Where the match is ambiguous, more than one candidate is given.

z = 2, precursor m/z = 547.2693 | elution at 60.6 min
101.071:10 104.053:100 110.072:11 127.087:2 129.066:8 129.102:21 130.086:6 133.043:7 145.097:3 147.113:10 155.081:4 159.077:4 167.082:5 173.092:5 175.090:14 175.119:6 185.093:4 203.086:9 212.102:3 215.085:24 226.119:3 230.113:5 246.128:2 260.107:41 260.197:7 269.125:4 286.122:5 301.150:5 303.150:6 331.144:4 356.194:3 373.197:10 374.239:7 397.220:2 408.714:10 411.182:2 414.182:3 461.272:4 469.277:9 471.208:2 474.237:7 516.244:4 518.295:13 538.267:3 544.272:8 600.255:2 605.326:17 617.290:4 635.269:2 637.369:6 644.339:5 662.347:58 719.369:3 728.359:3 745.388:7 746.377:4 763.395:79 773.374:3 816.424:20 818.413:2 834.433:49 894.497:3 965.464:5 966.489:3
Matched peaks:
101.071 a2+
104.053 imm(M)
129.066 b2+
129.102 y1-H2O+
130.086 y1-NH3+
145.097 int AT-CO
147.113 y1+
155.081 int AT-H2O
159.077 int TG
173.092 int AT
175.090 int AM-CO
203.086 int AM
212.102 int ATG-H2O
230.113 int ATG
260.107 b3+
260.197 y2+
303.150 a4+
331.144 b4+
373.197 y8-H2O++
374.239 y3+
408.714 y9-H2O++
414.182 b5-H2O+
461.272 y4+
474.237 y10-H2O++
518.295 y5+
538.267 precursor-H2O++
605.326 y6+
644.339 y7-H2O+
662.347 y7+
745.388 y8-H2O+
763.395 y8+
816.424 y9-H2O+
834.433 y9+
965.464 y10+
Call: GAMATGSGSNLK
Posterior probability: 0.99
Formula: C43H76N14O17S
Monoisotopic mass: 1092.5234 Da
Mass error: +0.6 ppm
Cleavages seen: 10 of 11
Protein's organism: Homo sapiens
Stretches of unproven order: G1-A2

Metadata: The biological source of the sample is Homo sapiens. Conditions of this sample: material: ejaculated spermatozoa. The proteins were cleaved with trypsin. Fragmentation used: HCD.